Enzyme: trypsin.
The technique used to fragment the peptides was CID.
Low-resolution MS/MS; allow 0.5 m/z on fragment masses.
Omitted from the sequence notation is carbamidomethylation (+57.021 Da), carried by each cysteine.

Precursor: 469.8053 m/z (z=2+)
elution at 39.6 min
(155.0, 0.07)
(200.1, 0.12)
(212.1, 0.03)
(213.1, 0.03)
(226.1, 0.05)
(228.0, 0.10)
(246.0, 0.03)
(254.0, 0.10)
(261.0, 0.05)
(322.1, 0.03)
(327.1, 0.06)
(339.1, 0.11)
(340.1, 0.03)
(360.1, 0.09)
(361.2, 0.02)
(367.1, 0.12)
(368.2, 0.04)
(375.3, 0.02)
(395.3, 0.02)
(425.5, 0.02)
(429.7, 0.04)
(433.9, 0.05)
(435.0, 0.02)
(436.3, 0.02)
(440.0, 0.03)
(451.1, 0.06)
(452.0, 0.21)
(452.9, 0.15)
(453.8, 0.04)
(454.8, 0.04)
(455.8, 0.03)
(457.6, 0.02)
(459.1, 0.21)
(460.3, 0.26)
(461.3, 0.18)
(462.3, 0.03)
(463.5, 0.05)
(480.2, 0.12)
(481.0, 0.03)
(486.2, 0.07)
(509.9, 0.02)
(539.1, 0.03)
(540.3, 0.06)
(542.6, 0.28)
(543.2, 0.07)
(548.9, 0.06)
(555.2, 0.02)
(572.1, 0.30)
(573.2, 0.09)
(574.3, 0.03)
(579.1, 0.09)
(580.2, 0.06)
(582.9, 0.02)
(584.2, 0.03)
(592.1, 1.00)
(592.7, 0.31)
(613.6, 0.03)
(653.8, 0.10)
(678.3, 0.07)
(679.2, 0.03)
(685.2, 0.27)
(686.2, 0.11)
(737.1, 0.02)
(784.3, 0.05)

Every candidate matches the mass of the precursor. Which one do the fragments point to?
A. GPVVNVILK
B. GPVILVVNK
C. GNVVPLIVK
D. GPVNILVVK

(B)

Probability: 99%
Marked peaks:
- 155.0: b2
- 254.0: b3
- 261.0: y2
- 360.1: y3
- 361.2: y3 M+1
- 367.1: b4
- 368.2: b4 M+1
- 459.1: y4
- 480.2: b5
- 481.0: b5 M+1
- 555.2: y5-NH3
- 572.1: y5
- 573.2: y5 M+1
- 579.1: b6
- 678.3: b7
- 679.2: b7 M+1
- 685.2: y6
- 686.2: y6 M+1
- 784.3: y7